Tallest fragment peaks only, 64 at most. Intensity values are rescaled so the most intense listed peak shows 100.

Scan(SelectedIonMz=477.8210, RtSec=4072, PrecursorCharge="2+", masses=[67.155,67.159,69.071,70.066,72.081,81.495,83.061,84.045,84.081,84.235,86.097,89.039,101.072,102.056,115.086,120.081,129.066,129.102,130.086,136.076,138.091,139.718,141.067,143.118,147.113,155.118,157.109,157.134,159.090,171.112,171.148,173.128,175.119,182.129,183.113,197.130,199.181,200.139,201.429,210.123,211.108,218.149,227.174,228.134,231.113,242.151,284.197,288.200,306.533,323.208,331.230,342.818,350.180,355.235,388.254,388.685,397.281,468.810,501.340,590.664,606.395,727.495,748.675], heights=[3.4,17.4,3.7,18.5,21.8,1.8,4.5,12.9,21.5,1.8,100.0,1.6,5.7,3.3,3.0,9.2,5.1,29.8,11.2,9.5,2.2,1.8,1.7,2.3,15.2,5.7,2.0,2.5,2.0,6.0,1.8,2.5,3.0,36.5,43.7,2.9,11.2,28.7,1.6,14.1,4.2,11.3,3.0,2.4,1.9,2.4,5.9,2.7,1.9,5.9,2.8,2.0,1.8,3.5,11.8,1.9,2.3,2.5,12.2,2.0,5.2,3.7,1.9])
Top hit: QVLILGLAK - high
Mods: none | Theoretical neutral mass: 953.6274 Da | Mass error: +0.1 ppm | Share of listed intensity explained: 63% | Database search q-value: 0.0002 | Neutral mass: 953.627 Da
What each peak is: 147.113: y1, 218.149: y2, 331.230: y3, 388.254: y4, 501.340: y5, 727.495: y7, 228.134: b2, 129.102: y1-H2O, 130.086: y1-NH3, 210.123: b2-H2O, 211.108: b2-NH3, 323.208: b3-H2O, 606.395: b6-H2O, 101.072: a1, 200.139: a2, 468.810: parent-H2O 2+, 143.118: internal LG-CO, 171.112: internal LG, 199.181: internal LI-CO, 227.174: internal LI, 242.151: internal GLA, 284.197: internal ILG, 355.235: internal LGLA, 397.281: internal LILG, 72.081: immonium V, 84.045: immonium Q-NH3, 84.081: immonium K-NH3, 86.097: immonium L/I

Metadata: The biological material was derived from Priestia megaterium NBRC 15308 = ATCC 14581. The sample: strain: NBRC 15308 (ATCC 14581). Digestion was done with trypsin. Instrument: Q Exactive.